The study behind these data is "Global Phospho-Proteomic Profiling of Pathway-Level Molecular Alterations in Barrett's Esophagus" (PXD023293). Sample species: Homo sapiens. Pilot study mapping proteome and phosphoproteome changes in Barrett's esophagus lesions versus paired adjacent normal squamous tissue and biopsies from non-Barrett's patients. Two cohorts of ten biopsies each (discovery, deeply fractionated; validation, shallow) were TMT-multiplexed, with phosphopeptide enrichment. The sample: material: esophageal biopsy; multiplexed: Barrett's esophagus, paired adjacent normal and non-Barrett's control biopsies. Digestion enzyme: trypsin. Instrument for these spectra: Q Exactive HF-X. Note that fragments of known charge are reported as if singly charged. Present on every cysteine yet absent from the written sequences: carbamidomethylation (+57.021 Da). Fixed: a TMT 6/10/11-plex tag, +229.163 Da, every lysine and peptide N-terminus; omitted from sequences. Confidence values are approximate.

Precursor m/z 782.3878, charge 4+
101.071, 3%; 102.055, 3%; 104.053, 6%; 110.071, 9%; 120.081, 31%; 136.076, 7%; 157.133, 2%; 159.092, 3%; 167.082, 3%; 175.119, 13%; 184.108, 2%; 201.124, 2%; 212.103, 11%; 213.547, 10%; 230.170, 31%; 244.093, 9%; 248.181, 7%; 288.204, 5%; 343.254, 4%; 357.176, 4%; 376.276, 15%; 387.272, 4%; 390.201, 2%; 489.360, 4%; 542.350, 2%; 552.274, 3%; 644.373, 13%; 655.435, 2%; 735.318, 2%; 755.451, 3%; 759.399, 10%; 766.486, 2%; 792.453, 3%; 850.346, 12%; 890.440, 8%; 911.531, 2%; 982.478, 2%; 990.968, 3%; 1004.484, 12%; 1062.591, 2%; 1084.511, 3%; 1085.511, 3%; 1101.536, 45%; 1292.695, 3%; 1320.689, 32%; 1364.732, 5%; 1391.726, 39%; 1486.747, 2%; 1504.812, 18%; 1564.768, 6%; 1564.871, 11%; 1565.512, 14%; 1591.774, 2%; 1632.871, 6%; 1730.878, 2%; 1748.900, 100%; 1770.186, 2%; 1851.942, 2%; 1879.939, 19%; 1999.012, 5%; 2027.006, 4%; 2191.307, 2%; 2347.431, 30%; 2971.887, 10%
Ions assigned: y1 at 175.119, y2 at 288.204, y3 at 387.272, y5 at 644.373, y6 at 759.399, y7 at 890.440, y8 at 1004.484, y9 at 1101.536, b1 at 390.201, b4 at 735.318, b5 at 850.346, b7 at 1320.689, b8 at 1391.726, b9 at 1504.812, b10 at 1632.871, y9-NH3 at 1084.511, b11-NH3 at 1730.878, a7 at 1292.695, internal PN-CO at 184.108, internal PN at 212.103, internal QD at 244.093, internal IQD at 357.176, imm. Q at 101.071, imm. E at 102.055, imm. M at 104.053, imm. F at 120.081, intact tag at 230.170, y9-NH3 M+1 at 1085.511
Rank 1: CSEEDLKAIQDMFPNMDQEVIR (99%)
PTMs: only the fixed ones | Formula: C127[13C]8H218N32[15N]2O44S3 | Precursor mass error: -0.5 ppm | Matched intensity: 52% | Bonds covered: 15 of 21 | Protein match: Toll-interacting protein (TOLLIP, Q9H0E2) | Measured neutral mass: 3125.522 Da | Order not fixed by the main ion series: S2-E4, L6-K7, D11-F13, Q18-E19